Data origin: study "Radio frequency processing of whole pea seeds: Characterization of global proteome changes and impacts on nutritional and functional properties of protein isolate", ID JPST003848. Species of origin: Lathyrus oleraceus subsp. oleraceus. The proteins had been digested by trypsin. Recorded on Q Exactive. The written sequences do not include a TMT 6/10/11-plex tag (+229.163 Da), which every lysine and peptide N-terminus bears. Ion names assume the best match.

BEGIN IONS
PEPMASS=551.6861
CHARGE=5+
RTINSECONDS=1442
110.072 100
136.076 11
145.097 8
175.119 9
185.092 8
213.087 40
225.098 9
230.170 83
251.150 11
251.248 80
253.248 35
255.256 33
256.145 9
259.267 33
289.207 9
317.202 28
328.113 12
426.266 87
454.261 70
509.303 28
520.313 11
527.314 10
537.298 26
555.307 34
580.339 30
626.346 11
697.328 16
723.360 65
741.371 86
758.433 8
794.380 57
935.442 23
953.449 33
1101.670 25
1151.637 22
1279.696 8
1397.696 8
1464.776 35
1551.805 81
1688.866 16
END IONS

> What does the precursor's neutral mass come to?
2753.394 Da, which is the difference m/z − 1.00728 multiplied by 5.

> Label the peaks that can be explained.
y1 175.119
y6 697.328
y7 794.380
y8 1151.637
y9 1279.696
y11 1464.776
y12 1551.805
y13 1688.866
b1 317.202
b2 454.261
b3 555.307
b4 626.346
b5 741.371
b7 953.449
b3-H2O 537.298
b5-H2O 723.360
b7-H2O 935.442
a1 289.207
a2 426.266
a3 527.314
int DP-CO 185.092
int DP 213.087
int HS 225.098
int IH 251.150
int DPD 328.113
Imm-H 110.072
Imm-Y 136.076
tag ion 230.170

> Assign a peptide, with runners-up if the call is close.
1. SHTADPDIHSGQQKPGYTNSR: 99%

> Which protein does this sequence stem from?
Uncharacterized protein (KIW84_030932, A0A9D4XPH3, Pisum sativum), residues 33 to 53.

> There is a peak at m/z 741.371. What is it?
Peak m/z 741.371 -> b5: the first 5 residues (SHTAD), charge 1+.

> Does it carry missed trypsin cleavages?
No missed cleavages.